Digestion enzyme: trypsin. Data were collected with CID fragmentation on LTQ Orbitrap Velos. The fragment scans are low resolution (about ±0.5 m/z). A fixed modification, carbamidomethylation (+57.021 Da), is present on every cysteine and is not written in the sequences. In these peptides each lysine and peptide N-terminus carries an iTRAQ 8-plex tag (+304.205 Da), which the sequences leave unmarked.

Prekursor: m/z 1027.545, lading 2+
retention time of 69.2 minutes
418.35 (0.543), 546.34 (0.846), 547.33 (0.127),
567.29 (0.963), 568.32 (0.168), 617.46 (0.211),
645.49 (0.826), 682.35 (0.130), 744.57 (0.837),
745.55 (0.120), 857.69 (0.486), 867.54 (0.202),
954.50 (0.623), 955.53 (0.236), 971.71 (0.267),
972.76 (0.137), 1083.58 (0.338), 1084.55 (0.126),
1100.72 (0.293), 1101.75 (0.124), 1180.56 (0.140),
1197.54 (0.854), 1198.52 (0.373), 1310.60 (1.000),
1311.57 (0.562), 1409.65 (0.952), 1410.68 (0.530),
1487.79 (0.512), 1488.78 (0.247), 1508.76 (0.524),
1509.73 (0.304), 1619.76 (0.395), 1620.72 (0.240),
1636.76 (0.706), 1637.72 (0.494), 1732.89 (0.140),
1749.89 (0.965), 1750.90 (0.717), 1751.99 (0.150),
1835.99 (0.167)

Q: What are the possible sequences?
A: LQVVLNESNADTYAGR (0.99)

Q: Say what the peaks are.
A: b1+ = 418.35; b2+ = 546.34; b2+ isotope = 547.33; y5+ = 567.29; y5+ isotope = 568.32; a3+ = 617.46; b3+ = 645.49; y6+ = 682.35; b4+ = 744.57; b4+ isotope = 745.55; b5+ = 857.69; y8+ = 867.54; y9+ = 954.50; y9+ isotope = 955.53; b6+ = 971.71; b6+ isotope = 972.76; y10+ = 1083.58; y10+ isotope = 1084.55; b7+ = 1100.72; b7+ isotope = 1101.75; y11-NH3+ = 1180.56; y11+ = 1197.54; y11+ isotope = 1198.52; y12+ = 1310.60; y12+ isotope = 1311.57; y13+ = 1409.65; y13+ isotope = 1410.68; b11+ = 1487.79; b11+ isotope = 1488.78; y14+ = 1508.76; y14+ isotope = 1509.73; y15-NH3+ = 1619.76; y15-NH3+ isotope = 1620.72; y15+ = 1636.76; y15+ isotope = 1637.72; b13+ = 1751.99

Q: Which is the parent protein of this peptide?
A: Structural maintenance of chromosomes flexible hinge domain containing 1 (Smchd1, A0A8I6GAU4, Rattus norvegicus), residues 878 to 893 (other genes whose proteins hold it: 1).

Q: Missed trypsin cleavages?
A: No missed cleavages.